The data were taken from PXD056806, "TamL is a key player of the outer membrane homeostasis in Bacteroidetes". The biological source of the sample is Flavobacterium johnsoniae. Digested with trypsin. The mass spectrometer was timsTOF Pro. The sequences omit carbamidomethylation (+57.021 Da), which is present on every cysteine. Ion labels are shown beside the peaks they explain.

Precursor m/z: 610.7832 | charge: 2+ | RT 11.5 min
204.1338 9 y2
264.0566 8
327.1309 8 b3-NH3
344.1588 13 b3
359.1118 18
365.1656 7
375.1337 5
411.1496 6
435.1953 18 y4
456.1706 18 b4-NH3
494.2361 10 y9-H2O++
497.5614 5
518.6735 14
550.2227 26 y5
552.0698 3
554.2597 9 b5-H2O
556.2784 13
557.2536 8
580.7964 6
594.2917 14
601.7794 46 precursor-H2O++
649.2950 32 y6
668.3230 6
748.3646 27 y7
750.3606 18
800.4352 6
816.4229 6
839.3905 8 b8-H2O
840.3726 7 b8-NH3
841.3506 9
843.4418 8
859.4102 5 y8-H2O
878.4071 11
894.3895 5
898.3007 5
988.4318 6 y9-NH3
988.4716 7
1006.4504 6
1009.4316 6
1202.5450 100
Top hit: QSQEVVDACGK
Confidence: 0.99
Modified residues: only the fixed ones | Calculated mass: 1219.5503 Da | Error: +1.3 ppm | Explained intensity: 45% | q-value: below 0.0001 | Source protein: Protein kinase domain-containing protein (Fjoh_0062, A5FNW3) | Organism: Flavobacterium johnsoniae | Neutral mass: 1219.552 Da